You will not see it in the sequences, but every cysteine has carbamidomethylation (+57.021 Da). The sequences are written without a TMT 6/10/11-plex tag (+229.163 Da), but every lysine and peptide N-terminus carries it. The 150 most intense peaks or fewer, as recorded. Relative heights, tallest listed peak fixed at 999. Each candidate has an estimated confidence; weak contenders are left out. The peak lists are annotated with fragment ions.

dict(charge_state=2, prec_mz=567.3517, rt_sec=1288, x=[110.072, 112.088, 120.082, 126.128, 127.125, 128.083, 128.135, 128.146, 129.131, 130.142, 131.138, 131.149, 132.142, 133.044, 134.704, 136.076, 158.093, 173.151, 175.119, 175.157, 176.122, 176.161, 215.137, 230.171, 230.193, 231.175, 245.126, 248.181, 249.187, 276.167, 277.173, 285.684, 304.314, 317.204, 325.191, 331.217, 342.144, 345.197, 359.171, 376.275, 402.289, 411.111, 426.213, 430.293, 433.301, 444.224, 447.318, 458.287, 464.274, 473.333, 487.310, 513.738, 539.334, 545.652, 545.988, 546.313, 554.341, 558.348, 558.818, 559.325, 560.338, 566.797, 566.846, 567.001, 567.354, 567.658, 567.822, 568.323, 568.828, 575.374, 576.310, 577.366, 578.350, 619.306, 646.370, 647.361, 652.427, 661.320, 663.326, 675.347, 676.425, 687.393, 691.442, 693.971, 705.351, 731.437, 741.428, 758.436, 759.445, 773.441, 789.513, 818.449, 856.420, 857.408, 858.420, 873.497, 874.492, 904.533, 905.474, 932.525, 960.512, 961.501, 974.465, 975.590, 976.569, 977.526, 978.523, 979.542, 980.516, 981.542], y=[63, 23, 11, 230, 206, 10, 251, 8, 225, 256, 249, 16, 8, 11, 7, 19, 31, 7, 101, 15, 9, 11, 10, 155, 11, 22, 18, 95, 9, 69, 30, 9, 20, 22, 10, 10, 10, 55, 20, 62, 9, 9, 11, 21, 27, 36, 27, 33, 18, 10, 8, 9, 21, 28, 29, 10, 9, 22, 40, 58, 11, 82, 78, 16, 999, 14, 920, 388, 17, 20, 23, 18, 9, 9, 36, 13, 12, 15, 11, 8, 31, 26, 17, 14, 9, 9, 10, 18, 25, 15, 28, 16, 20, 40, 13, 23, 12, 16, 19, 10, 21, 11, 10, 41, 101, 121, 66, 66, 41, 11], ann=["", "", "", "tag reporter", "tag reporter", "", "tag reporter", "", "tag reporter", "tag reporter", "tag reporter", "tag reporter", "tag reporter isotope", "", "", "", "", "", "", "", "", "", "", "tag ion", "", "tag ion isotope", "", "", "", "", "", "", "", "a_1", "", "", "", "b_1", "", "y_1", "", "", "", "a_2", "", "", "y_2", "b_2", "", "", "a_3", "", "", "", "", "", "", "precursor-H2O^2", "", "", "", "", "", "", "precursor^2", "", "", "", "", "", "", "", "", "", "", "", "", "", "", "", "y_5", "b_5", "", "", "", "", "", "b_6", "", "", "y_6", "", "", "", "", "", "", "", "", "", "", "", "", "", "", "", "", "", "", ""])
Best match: DIGTAAK - 65%; alternatively DITGAAK - 5%
The order of two neighbouring residues is in doubt.
Neutral mass: 1132.689 Da

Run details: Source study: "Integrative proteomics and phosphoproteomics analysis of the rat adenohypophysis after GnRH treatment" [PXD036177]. Sample origin: Rattus norvegicus. The sample: material: adenohypophysis; multiplexed conditions: negative control and GnRH (gonadorelin) treated. Peptides were produced with trypsin as the protease. Which instrument and fragmentation? Q Exactive HF and HCD.